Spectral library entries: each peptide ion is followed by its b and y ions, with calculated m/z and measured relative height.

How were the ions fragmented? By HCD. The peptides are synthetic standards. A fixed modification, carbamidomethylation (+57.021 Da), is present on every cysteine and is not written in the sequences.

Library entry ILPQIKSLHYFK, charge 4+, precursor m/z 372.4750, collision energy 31
peak 147.113 I=33 <y1>
peak 227.175 I=15 <b2>
peak 294.181 I=33 <y2>
peak 297.655 I=21 <y4++>
peak 388.557 I=1 <y9+++>
peak 397.713 I=5 <y6++>
peak 420.908 I=100 <y10+++>
peak 452.287 I=1 <b4>
peak 457.245 I=37 <y3>
peak 458.603 I=1 <y11+++>
peak 461.761 I=19 <y7++>
peak 518.303 I=18 <y8++>
peak 582.332 I=10 <y9++>
peak 594.303 I=22 <y4>
peak 630.859 I=17 <y10++>
peak 707.388 I=10 <y5>
peak 794.420 I=31 <y6>
peak 922.515 I=18 <y7>
peak 1035.599 I=5 <y8>
peak 1163.657 I=1 <y9>

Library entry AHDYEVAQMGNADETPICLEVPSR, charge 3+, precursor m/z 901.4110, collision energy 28
peak 175.119 I=5 <y1>
peak 209.103 I=11 <b2>
peak 262.151 I=2 <y2>
peak 324.130 I=8 <b3>
peak 359.204 I=94 <y3>
peak 393.674 I=3 <b7++>
peak 430.718 I=5 <y7++>
peak 457.704 I=4 <b8++>
peak 458.272 I=28 <y4>
peak 487.194 I=8 <b4>
peak 487.260 I=1 <y8++>
peak 523.224 I=2 <b9++>
peak 535.787 I=50 <y9++>
peak 551.735 I=2 <b10++>
peak 586.311 I=13 <y10++>
peak 587.315 I=27 <y5>
peak 608.756 I=3 <b11++>
peak 616.236 I=18 <b5>
peak 644.275 I=19 <b12++>
peak 700.399 I=18 <y6>
peak 701.788 I=3 <b13++>
peak 715.305 I=33 <b6>
peak 766.310 I=3 <b14++>
peak 786.342 I=25 <b7>
peak 816.833 I=4 <b15++>
peak 829.396 I=1 <y15++>
peak 860.429 I=37 <y7>
peak 865.360 I=1 <b16++>
peak 914.400 I=35 <b8>
peak 973.514 I=8 <y8>
peak 1001.917 I=1 <b18++>
peak 1045.441 I=17 <b9>
peak 1070.566 I=100 <y9>
peak 1102.462 I=6 <b10>
peak 1122.980 I=1 <b20++>
peak 1171.614 I=17 <y10>
peak 1216.505 I=6 <b11>
peak 1287.542 I=6 <b12>
peak 1300.657 I=8 <y11>
peak 1402.569 I=4 <b13>
peak 1415.683 I=13 <y12>
peak 1486.721 I=4 <y13>
peak 1531.612 I=5 <b14>
peak 1600.764 I=1 <y14>
peak 1632.659 I=9 <b15>
peak 1657.785 I=3 <y15>
peak 1842.796 I=1 <b17>

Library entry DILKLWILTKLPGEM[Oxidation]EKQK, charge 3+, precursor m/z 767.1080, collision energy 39
peak 147.113 I=45 <y1>
peak 229.118 I=92 <b2>
peak 275.171 I=17 <y2>
peak 342.202 I=29 <b3>
peak 403.266 I=22 <y3>
peak 470.297 I=16 <b4>
peak 481.734 I=42 <y8++>
peak 532.309 I=11 <y4>
peak 538.276 I=5 <y9++>
peak 583.381 I=55 <b5>
peak 679.344 I=5 <y5>
peak 769.461 I=28 <b6>
peak 865.408 I=17 <y7>
peak 882.545 I=29 <b7>
peak 962.461 I=100 <y8>
peak 995.629 I=10 <b8>
peak 1075.545 I=15 <y9>
peak 1096.677 I=6 <b9>
peak 1203.640 I=5 <y10>
peak 1304.688 I=4 <y11>

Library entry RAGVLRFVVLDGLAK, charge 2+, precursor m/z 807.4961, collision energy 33
peak 147.113 I=7 <y1>
peak 218.150 I=5 <y2>
peak 388.255 I=8 <y4>
peak 499.817 I=2 <b9++>
peak 503.282 I=2 <y5>
peak 556.359 I=3 <b10++>
peak 613.872 I=100 <b11++>
peak 616.366 I=2 <y6>
peak 642.383 I=4 <b12++>
peak 653.421 I=1 <b6>
peak 698.925 I=7 <b13++>
peak 734.443 I=8 <b14++>
peak 1226.737 I=2 <b11>

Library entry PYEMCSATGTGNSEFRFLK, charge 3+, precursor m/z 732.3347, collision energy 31
peak 147.113 I=58 <y1>
peak 260.197 I=22 <y2>
peak 261.123 I=87 <b2>
peak 390.166 I=95 <b3>
peak 521.206 I=18 <b4>
peak 549.291 I=19 <y9++>
peak 563.366 I=14 <y4>
peak 628.325 I=10 <y11++>
peak 678.849 I=33 <y12++>
peak 681.237 I=14 <b5>
peak 710.435 I=17 <y5>
peak 714.367 I=31 <y13++>
peak 757.884 I=43 <y14++>
peak 837.899 I=61 <y15++>
peak 903.419 I=84 <y16++>
peak 926.509 I=25 <y7>
peak 967.940 I=100 <y17++>
peak 1040.552 I=21 <y8>
peak 1049.472 I=55 <y18++>
peak 1097.574 I=30 <y9>
peak 1255.643 I=35 <y11>
peak 1356.691 I=22 <y12>

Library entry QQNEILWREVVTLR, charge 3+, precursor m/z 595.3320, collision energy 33
peak 175.119 I=14 <y1>
peak 244.663 I=1 <y4++>
peak 257.124 I=4 <b2>
peak 288.203 I=2 <y2>
peak 371.167 I=1 <b3>
peak 389.251 I=6 <y3>
peak 436.769 I=17 <y7++>
peak 488.319 I=11 <y4>
peak 500.210 I=1 <b4>
peak 529.809 I=44 <y8++>
peak 534.783 I=1 <b8++>
peak 586.351 I=100 <y9++>
peak 613.294 I=1 <b5>
peak 642.893 I=51 <y10++>
peak 707.414 I=24 <y11++>
peak 716.430 I=8 <y6>
peak 748.896 I=1 <b12++>
peak 764.436 I=63 <y12++>
peak 805.438 I=1 <b13++>
peak 828.465 I=8 <y13++>

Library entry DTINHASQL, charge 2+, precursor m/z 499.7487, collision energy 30
peak 132.102 I=61 <y1>
peak 217.082 I=65 <b2>
peak 260.160 I=10 <y2>
peak 291.138 I=1 <b5++>
peak 326.656 I=7 <b6++>
peak 330.166 I=16 <b3>
peak 370.172 I=12 <b7++>
peak 391.711 I=2 <y7++>
peak 418.230 I=2 <y4>
peak 434.201 I=3 <b8++>
peak 444.209 I=3 <b4>
peak 555.289 I=10 <y5>
peak 581.268 I=28 <b5>
peak 652.305 I=100 <b6>
peak 669.331 I=30 <y6>
peak 739.337 I=76 <b7>
peak 782.416 I=37 <y7>
peak 867.396 I=55 <b8>